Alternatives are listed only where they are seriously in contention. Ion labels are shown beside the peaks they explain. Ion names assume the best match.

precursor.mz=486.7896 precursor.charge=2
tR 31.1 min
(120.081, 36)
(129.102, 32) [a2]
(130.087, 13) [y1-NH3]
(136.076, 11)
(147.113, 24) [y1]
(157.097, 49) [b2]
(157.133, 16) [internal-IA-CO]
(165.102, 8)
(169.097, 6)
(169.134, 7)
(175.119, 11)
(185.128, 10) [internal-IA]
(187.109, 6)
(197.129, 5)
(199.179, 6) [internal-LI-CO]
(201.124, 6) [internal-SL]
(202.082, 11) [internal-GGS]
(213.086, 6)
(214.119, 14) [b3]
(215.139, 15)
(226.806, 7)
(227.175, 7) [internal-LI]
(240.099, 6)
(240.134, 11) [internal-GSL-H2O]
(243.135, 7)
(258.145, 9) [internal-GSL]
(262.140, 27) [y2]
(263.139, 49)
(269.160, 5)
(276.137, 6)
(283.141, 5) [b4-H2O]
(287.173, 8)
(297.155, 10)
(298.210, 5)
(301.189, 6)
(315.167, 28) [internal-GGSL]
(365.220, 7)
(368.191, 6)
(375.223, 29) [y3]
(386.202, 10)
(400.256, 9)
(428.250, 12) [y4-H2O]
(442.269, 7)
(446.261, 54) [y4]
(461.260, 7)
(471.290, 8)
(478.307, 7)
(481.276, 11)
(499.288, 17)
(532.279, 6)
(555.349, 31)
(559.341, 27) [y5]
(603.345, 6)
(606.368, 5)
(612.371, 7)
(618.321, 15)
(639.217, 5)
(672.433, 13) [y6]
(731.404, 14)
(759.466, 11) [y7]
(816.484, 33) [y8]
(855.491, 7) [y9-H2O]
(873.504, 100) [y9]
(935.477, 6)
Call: VGGSLIALDK 0.99
Modified residues: none | Precursor mass error: -0.5 ppm | Share of listed intensity explained: 58% | Backbone bonds with an ion: 9 of 9 | Protein match: Glucan 1,3-beta-glucosidase A-like (OLEA9_A033224, A0A8S0SUE5) | Position in protein: 128-137 | Taxon: Olea europaea | Specificity: one end was not made by the enzyme

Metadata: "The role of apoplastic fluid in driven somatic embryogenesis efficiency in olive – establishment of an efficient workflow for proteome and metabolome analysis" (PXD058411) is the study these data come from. The sample under study is from Olea europaea subsp. europaea. The study develops a workflow to analyse proteins and metabolites secreted by olive embryogenic cultures into their liquid conditioned medium, to explore factors affecting somatic embryogenesis competence. Secreted proteins were concentrated by lyophilization, precipitated, and identified by LC-MS/MS, while metabolites were profiled by NMR against fresh control medium. Sample details: strain: cultivar Galega vulgar, embryogenic line; material: conditioned culture medium (secretome). Protein cleavage by trypsin. The instrument used was Orbitrap Exploris 240.